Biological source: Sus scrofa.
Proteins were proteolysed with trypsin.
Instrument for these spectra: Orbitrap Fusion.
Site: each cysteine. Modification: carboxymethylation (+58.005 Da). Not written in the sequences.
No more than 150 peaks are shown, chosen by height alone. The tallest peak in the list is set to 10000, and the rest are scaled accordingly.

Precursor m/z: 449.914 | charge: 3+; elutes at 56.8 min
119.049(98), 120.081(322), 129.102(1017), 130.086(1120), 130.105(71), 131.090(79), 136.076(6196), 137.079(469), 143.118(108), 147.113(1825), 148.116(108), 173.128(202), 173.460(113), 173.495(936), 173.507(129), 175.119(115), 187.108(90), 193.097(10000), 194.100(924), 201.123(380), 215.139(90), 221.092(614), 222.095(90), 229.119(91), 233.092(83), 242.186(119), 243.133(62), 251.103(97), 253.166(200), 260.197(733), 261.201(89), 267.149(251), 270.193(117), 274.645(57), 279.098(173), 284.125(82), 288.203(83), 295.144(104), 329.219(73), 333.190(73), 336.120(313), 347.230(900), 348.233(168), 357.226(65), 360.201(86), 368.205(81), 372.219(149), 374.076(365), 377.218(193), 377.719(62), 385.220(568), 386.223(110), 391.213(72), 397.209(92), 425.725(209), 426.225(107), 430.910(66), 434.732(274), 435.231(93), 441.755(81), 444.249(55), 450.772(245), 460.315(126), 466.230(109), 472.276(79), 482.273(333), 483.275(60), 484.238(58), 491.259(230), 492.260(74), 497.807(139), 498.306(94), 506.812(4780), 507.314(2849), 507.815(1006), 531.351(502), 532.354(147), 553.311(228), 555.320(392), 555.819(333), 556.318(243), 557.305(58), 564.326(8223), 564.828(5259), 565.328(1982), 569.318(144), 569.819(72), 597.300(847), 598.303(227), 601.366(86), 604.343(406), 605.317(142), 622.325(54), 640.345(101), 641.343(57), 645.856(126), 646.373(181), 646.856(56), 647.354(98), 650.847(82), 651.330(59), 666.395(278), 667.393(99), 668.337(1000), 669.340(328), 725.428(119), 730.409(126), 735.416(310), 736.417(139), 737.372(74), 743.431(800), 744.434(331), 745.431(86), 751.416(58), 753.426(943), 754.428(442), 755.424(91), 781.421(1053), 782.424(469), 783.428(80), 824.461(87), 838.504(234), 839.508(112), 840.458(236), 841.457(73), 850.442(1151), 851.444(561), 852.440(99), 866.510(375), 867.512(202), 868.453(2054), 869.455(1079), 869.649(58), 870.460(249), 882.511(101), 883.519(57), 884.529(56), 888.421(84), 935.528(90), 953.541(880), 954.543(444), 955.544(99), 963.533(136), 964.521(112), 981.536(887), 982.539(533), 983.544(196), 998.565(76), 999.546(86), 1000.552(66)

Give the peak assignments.
147.113 = y1, 260.197 = y2, 347.230 = y3, 460.315 = y4, 531.351 = y5, 646.373 = y6, 743.431 = y7, 372.219 = y7^2, 506.812 = y9^2, 564.326 = y10^2, 645.856 = y11^2, 430.910 = y11^3, 221.092 = b2, 336.120 = b3, 888.421 = b8, 129.102 = y1-H2O, 130.086 = y1-NH3, 242.186 = y2-H2O, 329.219 = y3-H2O, 882.511 = y8-NH3, 441.755 = y8-NH3^2, 497.807 = y9-H2O^2, 555.320 = y10-H2O^2, 193.097 = a2, 173.128 = internal IS-CO, 201.123 = internal IS, 229.119 = internal DL, 251.103 = internal YD-CO, 270.193 = internal LR, 279.098 = internal YD, 284.125 = internal PDA, 385.220 = internal DLR, 397.209 = internal PDAI, 482.273 = internal DLRP, 484.238 = internal PDAIS, 136.076 = Y immonium, 130.105 = y1-H2O+i, 131.090 = y1-NH3+i, 137.079 = Y immonium+i, 148.116 = y1+i, 194.100 = a2+i, 222.095 = b2+i, 261.201 = y2+i, 348.233 = y3+i, 386.223 = internal DLR+i, 483.275 = internal DLRP+i, 498.306 = y9-H2O^2+i, 507.314 = y9^2+i, 507.815 = y9^2+2i, 532.354 = y5+i, 555.819 = y10-H2O^2+i, 556.318 = y10-H2O^2+2i, 564.828 = y10^2+i, 565.328 = y10^2+2i, 744.434 = y7+i, 745.431 = y7+2i, 883.519 = y8-NH3+i, 884.529 = y8-NH3+2i

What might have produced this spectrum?
GYDLRPDAISIK
Match probability: 99%